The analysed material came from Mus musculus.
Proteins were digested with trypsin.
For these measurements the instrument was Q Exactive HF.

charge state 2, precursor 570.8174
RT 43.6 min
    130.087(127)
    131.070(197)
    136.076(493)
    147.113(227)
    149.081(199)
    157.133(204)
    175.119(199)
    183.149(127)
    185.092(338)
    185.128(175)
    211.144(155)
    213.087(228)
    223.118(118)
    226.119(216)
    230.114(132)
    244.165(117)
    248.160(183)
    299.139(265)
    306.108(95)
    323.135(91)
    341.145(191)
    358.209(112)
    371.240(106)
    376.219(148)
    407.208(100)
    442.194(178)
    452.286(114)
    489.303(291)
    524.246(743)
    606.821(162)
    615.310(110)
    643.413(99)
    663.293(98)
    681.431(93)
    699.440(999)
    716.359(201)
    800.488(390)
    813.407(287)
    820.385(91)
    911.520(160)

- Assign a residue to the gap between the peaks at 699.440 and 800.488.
  They sit 101.048 apart, and that matches threonine (T) (residue mass 101.048).

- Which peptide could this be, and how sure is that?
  {"DPQTPILQTK": "99%"}

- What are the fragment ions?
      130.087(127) [y1-NH3]
    131.070(197) [?]
    136.076(493) [?]
    147.113(227) [y1]
    149.081(199) [?]
    157.133(204) [?]
    175.119(199) [?]
    183.149(127) [int. PI-CO]
    185.092(338) [a2]
    185.128(175) [?]
    211.144(155) [int. PI]
    213.087(228) [b2]
    223.118(118) [?]
    226.119(216) [int. PQ]
    230.114(132) [int. QT]
    244.165(117) [?]
    248.160(183) [y2]
    299.139(265) [?]
    306.108(95) [?]
    323.135(91) [b3-H2O]
    341.145(191) [b3]
    358.209(112) [y3-H2O]
    371.240(106) [?]
    376.219(148) [y3]
    407.208(100) [?]
    442.194(178) [b4]
    452.286(114) [int. PILQ]
    489.303(291) [y4]
    524.246(743) [?]
    606.821(162) [?]
    615.310(110) [?]
    643.413(99) [?]
    663.293(98) [?]
    681.431(93) [y6-H2O]
    699.440(999) [y6]
    716.359(201) [?]
    800.488(390) [y7]
    813.407(287) [?]
    820.385(91) [?]
    911.520(160) [y8-NH3]

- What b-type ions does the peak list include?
  b2, b3 and b4.